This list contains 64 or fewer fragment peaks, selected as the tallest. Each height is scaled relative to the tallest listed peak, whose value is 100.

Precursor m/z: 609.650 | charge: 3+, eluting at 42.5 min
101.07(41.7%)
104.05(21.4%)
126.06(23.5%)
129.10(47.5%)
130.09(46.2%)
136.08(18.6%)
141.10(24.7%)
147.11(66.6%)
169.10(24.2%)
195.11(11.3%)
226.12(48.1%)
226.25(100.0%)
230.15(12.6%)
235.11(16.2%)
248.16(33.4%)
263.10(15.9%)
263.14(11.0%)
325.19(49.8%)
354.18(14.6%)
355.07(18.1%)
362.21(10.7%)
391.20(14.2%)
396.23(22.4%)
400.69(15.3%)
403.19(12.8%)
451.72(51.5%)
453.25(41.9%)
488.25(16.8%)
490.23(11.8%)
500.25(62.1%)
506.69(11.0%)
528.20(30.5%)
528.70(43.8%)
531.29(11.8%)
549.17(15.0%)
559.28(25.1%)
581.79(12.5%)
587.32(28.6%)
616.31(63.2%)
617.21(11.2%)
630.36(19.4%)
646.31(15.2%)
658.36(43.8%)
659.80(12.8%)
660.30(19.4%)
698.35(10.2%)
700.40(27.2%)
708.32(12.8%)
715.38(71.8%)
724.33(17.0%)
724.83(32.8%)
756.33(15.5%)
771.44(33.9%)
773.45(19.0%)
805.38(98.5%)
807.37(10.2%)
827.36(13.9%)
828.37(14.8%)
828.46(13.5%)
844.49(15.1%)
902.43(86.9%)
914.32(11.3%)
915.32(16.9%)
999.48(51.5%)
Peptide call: (cam)-APQVYVLPPPAEEMTK [moderate]
Peak annotations:
m/z 147.11: y1+
m/z 248.16: y2+
m/z 708.32: y6+
m/z 805.38: y7+
m/z 403.19: y7++
m/z 902.43: y8+
m/z 451.72: y8++
m/z 999.48: y9+
m/z 500.25: y9++
m/z 226.12: b2+
m/z 354.18: b3+
m/z 453.25: b4+
m/z 616.31: b5+
m/z 715.38: b6+
m/z 828.46: b7+
m/z 129.10: y1-H2O+
m/z 130.09: y1-NH3+
m/z 230.15: y2-H2O+
m/z 490.23: y4-H2O+
m/z 698.35: b6-NH3+
m/z 101.07: a1+
m/z 141.10: PA-CO internal
m/z 169.10: PA internal
m/z 195.11: PP internal
m/z 263.14: VY internal
m/z 325.19: PQV internal
m/z 362.21: VYV internal
m/z 391.20: QVY internal
m/z 488.25: PQVY internal
m/z 587.32: PQVYV internal
m/z 700.40: PQVYVL internal
m/z 104.05: imm M
m/z 136.08: imm Y

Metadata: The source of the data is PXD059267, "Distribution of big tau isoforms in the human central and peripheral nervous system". Species sampled: Homo sapiens. Sample details: material: spinal cord. The enzyme used for digestion was trypsin. For these measurements the instrument was Orbitrap Exploris 480 and fragmentation was done by HCD.